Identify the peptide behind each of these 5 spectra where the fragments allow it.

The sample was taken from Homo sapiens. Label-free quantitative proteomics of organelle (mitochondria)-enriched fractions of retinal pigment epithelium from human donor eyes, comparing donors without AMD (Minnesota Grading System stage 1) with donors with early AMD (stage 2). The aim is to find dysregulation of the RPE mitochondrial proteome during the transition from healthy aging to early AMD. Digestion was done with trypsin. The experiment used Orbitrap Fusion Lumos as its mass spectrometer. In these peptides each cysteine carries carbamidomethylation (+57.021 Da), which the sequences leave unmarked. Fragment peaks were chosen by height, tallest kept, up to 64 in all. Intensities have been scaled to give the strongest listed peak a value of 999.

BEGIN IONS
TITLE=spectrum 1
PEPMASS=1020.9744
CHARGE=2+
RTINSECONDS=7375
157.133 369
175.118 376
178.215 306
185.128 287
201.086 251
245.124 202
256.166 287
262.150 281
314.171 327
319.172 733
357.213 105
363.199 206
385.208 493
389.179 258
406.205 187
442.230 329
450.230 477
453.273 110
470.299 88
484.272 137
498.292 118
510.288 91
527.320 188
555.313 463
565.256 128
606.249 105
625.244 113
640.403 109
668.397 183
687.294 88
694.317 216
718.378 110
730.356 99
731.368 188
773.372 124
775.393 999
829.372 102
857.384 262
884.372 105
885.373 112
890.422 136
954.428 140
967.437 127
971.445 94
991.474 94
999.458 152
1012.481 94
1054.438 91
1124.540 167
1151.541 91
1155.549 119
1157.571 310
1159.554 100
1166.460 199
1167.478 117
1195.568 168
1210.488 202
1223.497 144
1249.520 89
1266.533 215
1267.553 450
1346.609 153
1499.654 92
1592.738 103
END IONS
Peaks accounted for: -
Leading candidate: unidentified
Observed mass: 2039.934 Da

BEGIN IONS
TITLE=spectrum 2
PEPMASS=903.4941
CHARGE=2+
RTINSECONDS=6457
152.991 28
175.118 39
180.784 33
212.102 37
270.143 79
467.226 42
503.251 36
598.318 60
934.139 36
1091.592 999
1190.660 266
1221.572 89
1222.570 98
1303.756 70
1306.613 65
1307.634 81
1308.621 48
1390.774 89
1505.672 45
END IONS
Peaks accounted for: 175.118 [y1 +R], 1091.592 [y10], 1190.660 [y11 +V], 1390.774 [y13 +SI], 270.143 [b3-H2O], 598.318 [b6-H2O]
Leading candidate: SSIQSIVPALEIANAHR 90%
Observed mass: 1804.974 Da; Order not shown by the fragments: S1-Q4, S5-I6, P8-H16

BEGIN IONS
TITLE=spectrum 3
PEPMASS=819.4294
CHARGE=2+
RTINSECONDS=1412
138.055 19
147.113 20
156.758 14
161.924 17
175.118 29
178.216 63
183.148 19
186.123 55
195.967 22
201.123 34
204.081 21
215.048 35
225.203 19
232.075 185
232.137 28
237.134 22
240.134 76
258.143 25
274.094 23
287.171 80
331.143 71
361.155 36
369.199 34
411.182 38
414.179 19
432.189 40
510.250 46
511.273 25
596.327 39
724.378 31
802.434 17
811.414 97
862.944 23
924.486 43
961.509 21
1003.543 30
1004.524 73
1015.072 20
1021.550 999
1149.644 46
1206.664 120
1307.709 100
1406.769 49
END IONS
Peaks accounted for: 175.118 [y1 +R], 232.137 [y2 +G], 369.199 [y3 +H], 596.327 [y6 +GGI], 724.378 [y7 +Q], 811.414 [y8 +S], 924.486 [y9 +I], 1021.550 [y10 +P], 511.273 [y10++], 1149.644 [y11 +K], 1206.664 [y12 +G], 1307.709 [y13 +T], 1406.769 [y14 +V], 232.075 [b2 +AC], 331.143 [b3 +V], 432.189 [b4 +T], 1003.543 [y10-H2O], 1004.524 [y10-NH3], 414.179 [b4-H2O], 204.081 [a2], 186.123 [GK internal], 201.123 [VT internal], 240.134 [VTG-H2O internal], 258.143 [VTG internal], 287.171 [TGK internal], 361.155 [CVT internal]
Leading candidate: ACVTGKPISQGGIHGR 99%
Observed mass: 1636.844 Da; Order not shown by the fragments: A1-C2, G11-I13

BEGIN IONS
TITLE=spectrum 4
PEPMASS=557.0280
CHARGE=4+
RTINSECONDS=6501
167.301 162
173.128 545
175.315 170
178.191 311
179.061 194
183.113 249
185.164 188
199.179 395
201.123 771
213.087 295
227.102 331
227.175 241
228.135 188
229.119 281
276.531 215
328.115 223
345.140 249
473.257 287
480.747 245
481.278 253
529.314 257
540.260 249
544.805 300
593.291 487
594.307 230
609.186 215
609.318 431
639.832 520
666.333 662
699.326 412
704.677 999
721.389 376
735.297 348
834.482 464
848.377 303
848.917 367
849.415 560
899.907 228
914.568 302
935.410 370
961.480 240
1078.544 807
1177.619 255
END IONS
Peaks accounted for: 593.291 [y4], 721.389 [y5 +K], 834.482 [y6 +L], 1078.544 [y8 +DE], 1177.619 [y9 +V], 639.832 [y10++ +T], 848.917 [y14++], 666.333 [y17+++ +GDK], 704.677 [y18+++ +D], 229.119 [b2 +ID], 848.377 [b8], 473.257 [y7-H2O++], 961.480 [y16-H2O++], 201.123 [a2], 849.415 [y14++ isotope]
Leading candidate: IDGDKDGFVTVDELKDW(diox)IK 85%; else another sequence or form 15%
Observed mass: 2224.083 Da; Order not shown by the fragments: G3-K5, D6-F8, D12-E13, D16-K19

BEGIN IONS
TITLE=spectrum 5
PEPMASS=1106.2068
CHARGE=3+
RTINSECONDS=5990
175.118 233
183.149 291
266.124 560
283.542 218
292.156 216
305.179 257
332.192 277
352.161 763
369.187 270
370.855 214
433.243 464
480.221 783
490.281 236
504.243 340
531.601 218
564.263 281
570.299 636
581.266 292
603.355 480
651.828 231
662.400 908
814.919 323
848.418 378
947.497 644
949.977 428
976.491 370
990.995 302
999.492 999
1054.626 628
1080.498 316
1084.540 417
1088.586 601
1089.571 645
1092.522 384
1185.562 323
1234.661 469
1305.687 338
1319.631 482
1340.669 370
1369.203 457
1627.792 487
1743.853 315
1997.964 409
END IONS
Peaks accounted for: 305.179 [y3 +GTK], 433.243 [y4 +Q], 570.299 [y5 +H], 1234.661 [y10], 1305.687 [y11 +A], 1997.964 [y18], 999.492 [y18++], 1092.522 [y20++ +GE], 1185.562 [y21++ +W], 352.161 [b3 +VDH], 480.221 [b4 +Q], 581.266 [b5 +T], 848.418 [b8 +GPI], 947.497 [b9 +V], 1319.631 [b12 +WGE], 990.995 [y18-NH3++], 266.124 [HQ internal]
Leading candidate: VDHQTGPIVWGEPGTN(deam)GQHAFYQLIHQGTK 80%; else VDHQTGPIVWGEPGTNGQ(deam)HAFYQLIHQGTK 10%
Observed mass: 3315.599 Da